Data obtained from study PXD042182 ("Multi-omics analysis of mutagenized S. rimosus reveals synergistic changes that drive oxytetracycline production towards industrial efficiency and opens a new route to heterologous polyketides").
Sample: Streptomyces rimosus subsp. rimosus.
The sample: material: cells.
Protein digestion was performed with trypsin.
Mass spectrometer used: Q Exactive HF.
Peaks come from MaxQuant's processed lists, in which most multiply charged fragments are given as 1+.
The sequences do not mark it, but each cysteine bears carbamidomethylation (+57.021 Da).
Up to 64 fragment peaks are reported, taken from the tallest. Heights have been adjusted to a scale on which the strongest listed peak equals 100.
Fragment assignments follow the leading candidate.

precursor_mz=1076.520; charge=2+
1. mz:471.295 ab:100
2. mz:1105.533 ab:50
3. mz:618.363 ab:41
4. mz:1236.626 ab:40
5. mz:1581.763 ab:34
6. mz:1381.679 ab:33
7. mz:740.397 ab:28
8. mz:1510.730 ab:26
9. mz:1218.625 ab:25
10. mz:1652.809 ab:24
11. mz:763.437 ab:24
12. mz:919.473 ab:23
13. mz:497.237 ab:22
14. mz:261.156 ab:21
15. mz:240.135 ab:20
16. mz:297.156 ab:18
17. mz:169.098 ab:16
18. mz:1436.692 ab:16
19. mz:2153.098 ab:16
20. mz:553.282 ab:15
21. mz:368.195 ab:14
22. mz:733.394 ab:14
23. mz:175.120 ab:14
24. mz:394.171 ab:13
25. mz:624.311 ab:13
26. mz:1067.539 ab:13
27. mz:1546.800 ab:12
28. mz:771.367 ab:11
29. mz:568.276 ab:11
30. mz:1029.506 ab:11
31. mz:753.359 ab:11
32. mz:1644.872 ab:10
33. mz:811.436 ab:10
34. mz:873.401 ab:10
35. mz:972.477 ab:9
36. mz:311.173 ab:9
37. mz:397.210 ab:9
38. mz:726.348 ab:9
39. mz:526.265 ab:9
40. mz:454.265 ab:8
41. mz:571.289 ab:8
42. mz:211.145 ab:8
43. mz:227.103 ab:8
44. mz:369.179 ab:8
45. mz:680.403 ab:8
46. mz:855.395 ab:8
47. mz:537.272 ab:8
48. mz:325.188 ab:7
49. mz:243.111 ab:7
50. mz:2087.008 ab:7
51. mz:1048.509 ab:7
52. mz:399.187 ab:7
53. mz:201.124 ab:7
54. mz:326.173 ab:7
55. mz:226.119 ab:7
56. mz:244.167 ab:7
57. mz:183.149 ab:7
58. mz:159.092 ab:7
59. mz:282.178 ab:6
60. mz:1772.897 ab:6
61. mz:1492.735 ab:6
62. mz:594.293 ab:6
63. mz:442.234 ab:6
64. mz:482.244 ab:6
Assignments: 261.16 [y2], 471.30 [y4], 618.36 [y5], 733.39 [y6], 919.47 [y7], 1048.51 [y8], 1105.53 [y9], 1218.63 [y10], 1381.68 [y11], 1510.73 [y12], 1581.76 [y13], 1652.81 [y14], 571.29 [b7], 771.37 [b9], 454.27 [y4-NH3], 1492.74 [y12-H2O], 240.14 [b3-H2O], 297.16 [b4-H2O], 482.24 [b6-H2O], 553.28 [b7-H2O], 624.31 [b8-H2O], 753.36 [b9-H2O], 1029.51 [b11-H2O], 183.15 [int PL-CO], 211.15 [int PL], 243.11 [int GGQ], 325.19 [int PLN], 159.09 [Imm-W]
Leading candidate: VGTGGQAAEYLGEWDFPLNK
Est. probability: 99%
Modifications: none
Chemical formula: C98H142N24O31
Monoisotopic mass: 2151.0273 Da
Explained intensity: 57%
Cleavages seen: 12 of 19
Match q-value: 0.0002
Protein match: Lipid II:glycine glycyltransferase (femX1, A0ABY3Z479)
Position in protein: 340-359
Observed mass: 2151.025 Da